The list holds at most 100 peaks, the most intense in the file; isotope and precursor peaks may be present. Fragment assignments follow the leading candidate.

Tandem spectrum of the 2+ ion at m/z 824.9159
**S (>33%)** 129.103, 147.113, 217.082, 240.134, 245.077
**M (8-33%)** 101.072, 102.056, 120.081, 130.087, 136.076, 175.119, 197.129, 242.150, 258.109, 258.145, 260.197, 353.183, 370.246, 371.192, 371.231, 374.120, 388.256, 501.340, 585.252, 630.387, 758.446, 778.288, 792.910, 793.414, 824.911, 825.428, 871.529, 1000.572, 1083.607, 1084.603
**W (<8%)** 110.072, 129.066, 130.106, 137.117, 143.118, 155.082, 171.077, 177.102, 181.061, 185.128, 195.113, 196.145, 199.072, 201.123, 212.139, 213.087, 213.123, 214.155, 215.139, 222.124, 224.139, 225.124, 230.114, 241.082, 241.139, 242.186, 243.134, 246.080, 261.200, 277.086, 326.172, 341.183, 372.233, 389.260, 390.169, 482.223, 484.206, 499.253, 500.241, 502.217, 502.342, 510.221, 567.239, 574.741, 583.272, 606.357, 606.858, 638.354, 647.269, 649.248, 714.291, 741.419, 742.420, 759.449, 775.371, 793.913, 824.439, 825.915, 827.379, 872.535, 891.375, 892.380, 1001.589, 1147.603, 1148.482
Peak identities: 147.113 y1; 260.197 y2; 388.256 y3; 501.340 y4; 630.387 y5; 758.446 y6; 871.529 y7; 1000.572 y8; 1147.603 y9; 638.354 y10^2+; 245.077 b2; 374.120 b3; 502.217 b4; 649.248 b5; 778.288 b6; 891.375 b7; 510.221 b8^2+; 1148.482 b9; 574.741 b9^2+; 129.103 y1-H2O; 130.087 y1-NH3; 242.186 y2-H2O; 370.246 y3-H2O; 371.231 y3-NH3; 741.419 y6-NH3; 1083.607 y9-CH4SO; 606.357 y10-CH4SO^2+; 484.206 b4-H2O; 585.252 b5-CH4SO; 714.291 b6-CH4SO; 827.379 b7-CH4SO; 217.082 a2; 792.910 p-CH4SO^2+; 824.911 p^2+; 353.183 internal-EIQ-H2O; 371.192 internal-EIQ; 390.169 internal-M[Oxidation]EI; 499.253 internal-QEIQ; 101.072 immonium Q; 102.056 immonium E; 130.106 y1-H2O isotope; 246.080 b2 isotope; 261.200 y2 isotope; 372.233 y3-NH3 isotope; 389.260 y3 isotope; 502.342 y4 isotope; 606.858 y10-CH4SO^2+ isotope; 742.420 y6-NH3 isotope; 759.449 y6 isotope; 793.414 p-CH4SO^2+ isotope; 793.913 p-CH4SO^2+ 2nd isotope; 872.535 y7 isotope; 892.380 b7 isotope; 1084.603 y9-CH4SO isotope
Sequence: DEEKM[Oxidation]EIQEIQLK
Confidence: 50%
Other possibilities: DEEKM[Oxidation]ELQEIQLK (prob. 50%)
These differ only by I and L, which have the same mass.
Observed mass: 1647.817 Da

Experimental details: This sample is of Homo sapiens origin. Enzyme used for proteolysis: trypsin. Precursors were fragmented using HCD.